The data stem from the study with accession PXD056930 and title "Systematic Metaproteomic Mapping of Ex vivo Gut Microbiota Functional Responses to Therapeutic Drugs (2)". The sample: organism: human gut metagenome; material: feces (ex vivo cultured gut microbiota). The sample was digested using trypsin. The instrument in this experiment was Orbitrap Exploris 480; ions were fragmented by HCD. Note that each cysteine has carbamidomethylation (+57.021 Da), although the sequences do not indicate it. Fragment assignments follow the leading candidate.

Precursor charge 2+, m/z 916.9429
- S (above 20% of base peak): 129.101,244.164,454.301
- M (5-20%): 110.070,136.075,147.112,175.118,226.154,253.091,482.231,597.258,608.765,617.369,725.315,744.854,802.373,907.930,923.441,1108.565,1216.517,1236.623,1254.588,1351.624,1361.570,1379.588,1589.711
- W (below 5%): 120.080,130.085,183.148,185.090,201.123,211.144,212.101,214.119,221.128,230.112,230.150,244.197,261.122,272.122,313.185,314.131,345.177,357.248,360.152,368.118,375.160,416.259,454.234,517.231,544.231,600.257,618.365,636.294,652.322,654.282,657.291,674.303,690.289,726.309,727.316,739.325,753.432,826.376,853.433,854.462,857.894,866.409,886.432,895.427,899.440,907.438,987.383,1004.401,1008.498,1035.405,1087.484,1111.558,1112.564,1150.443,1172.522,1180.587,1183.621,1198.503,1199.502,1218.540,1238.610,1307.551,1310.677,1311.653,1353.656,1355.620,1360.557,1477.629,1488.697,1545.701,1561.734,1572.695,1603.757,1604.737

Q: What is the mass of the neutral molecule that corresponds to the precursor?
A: By the relation M = (m/z − 1.00728) × 2, M is 1831.871 Da.

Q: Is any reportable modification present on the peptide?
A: Negative.

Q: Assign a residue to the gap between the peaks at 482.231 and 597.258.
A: A difference of 115.027 is observed; it matches aspartate (D), residue mass 115.027.

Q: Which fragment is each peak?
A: [(147.11, "y1"), (244.16, "y2"), (357.25, "y3"), (454.30, "y4"), (617.37, "y5"), (1108.57, "y9"), (1236.62, "y11"), (1488.70, "y13"), (744.85, "y13++"), (1603.76, "y14"), (802.37, "y14++"), (866.41, "y15++"), (230.15, "b2"), (345.18, "b3"), (482.23, "b4"), (597.26, "b5"), (654.28, "b6"), (725.32, "b7"), (826.38, "b8"), (1087.48, "b10"), (1216.52, "b11"), (608.77, "b11++"), (1379.59, "b12"), (690.29, "b12++"), (1589.71, "b14"), (129.10, "y1-H2O"), (130.09, "y1-NH3"), (226.15, "y2-H2O"), (857.89, "y15-NH3++"), (1198.50, "b11-H2O"), (1199.50, "b11-NH3"), (600.26, "b11-NH3++"), (1361.57, "b12-H2O"), (1572.70, "b14-NH3"), (907.93, "p-H2O++"), (183.15, "internal PL-CO"), (211.14, "internal PL"), (212.10, "internal GAT-H2O"), (230.11, "internal GAT"), (253.09, "internal DH"), (261.12, "internal YP"), (368.12, "internal DHD"), (110.07, "Imm-H"), (120.08, "Imm-F"), (136.08, "Imm-Y")]

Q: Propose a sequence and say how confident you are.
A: TKDHDGATNFEYPLPK
Confidence: firm, 99%